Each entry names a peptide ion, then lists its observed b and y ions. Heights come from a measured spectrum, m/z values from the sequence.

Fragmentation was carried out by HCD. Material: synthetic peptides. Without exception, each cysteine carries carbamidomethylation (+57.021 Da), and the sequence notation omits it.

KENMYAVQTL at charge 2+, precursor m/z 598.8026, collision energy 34
132.102/4500 <y1>; 233.150/10000 <y2>; 258.145/400 <b2>
333.649/700 <b5(2+)>; 361.208/800 <y3>; 369.168/900 <b6(2+)>
372.188/600 <b3>; 418.702/200 <b7(2+)>; 503.228/1700 <b4>
666.292/2200 <b5>; 737.329/8198 <b6>; 836.397/5400 <b7>
964.456/1700 <b8>; 1065.503/200 <b9>

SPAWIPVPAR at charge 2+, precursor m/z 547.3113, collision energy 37
175.119/1700 <y1>; 185.092/1700 <b2>; 246.156/100 <y2>
256.129/3101 <b3>; 343.209/1200 <y3>; 442.208/1400 <b4>
442.277/300 <y4>; 539.330/10000 <y5>; 555.293/300 <b5>
652.414/3000 <y6>; 838.493/1700 <y7>; 909.531/1300 <y8>

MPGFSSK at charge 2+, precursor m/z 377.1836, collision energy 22
147.113/200 <y1>; 229.101/300 <b2>; 234.145/100 <y2>
311.663/8301 <y6(2+)>; 321.177/200 <y3>; 468.245/200 <y4>
525.267/2300 <y5>; 622.320/10000 <y6>

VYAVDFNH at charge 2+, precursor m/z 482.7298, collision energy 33
156.077/8799 <y1>; 263.139/7100 <b2>; 270.120/6602 <y2>
316.145/900 <y5(2+)>; 334.176/2100 <b3>; 417.188/3101 <y3>
532.215/6401 <y4>; 631.283/4900 <y5>; 702.321/10000 <y6>
865.384/2800 <y7>

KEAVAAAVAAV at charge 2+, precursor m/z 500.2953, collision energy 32
118.086/2600 <y1>; 189.123/3601 <y2>; 258.145/200 <b2>
260.160/500 <y3>; 285.666/200 <b6(2+)>; 321.184/1500 <b7(2+)>
329.182/400 <b3>; 370.719/2000 <b8(2+)>; 406.237/600 <b9(2+)>
428.250/600 <b4>; 499.287/900 <b5>; 570.325/2200 <b6>
641.362/10000 <b7>; 740.430/6699 <b8>; 811.467/3799 <b9>
882.504/1000 <b10>

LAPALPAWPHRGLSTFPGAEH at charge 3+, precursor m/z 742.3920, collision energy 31
156.077/4800 <y1>; 185.128/700 <b2>; 282.181/3899 <b3>
285.119/700 <y2>; 353.218/1300 <b4>; 356.156/300 <y3>
413.178/200 <y4>; 466.302/600 <b5>; 510.231/3000 <y5>
654.826/300 <y12(2+)>; 657.299/300 <y6>; 703.352/2600 <y13(2+)>
758.347/200 <y7>; 796.392/1000 <y14(2+)>; 831.910/800 <y15(2+)>
845.379/300 <y8>; 880.437/10000 <y16(2+)>; 936.979/800 <y17(2+)>
972.497/700 <y18(2+)>; 1021.024/900 <y19(2+)>; 1171.585/100 <y11>
1405.697/600 <y13>

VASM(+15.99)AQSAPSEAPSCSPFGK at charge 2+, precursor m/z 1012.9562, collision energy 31
147.113/300 <y1>; 171.113/500 <b2>; 204.134/1000 <y2>
258.145/700 <b3>; 351.203/400 <y3>; 405.180/1300 <b4>
448.255/3401 <y4>; 476.217/1000 <b5>; 535.287/1700 <y5>
604.276/700 <b6>; 691.308/800 <b7>; 695.318/800 <y6>
762.345/800 <b8>; 782.350/300 <y7>; 879.403/7500 <y8>
950.440/2700 <y9>; 1079.483/600 <y10>; 1146.510/200 <b12>
1166.515/700 <y11>; 1263.567/10000 <y12>; 1334.604/2000 <y13>
1421.637/2300 <y14>; 1549.695/500 <y15>; 1620.732/400 <y16>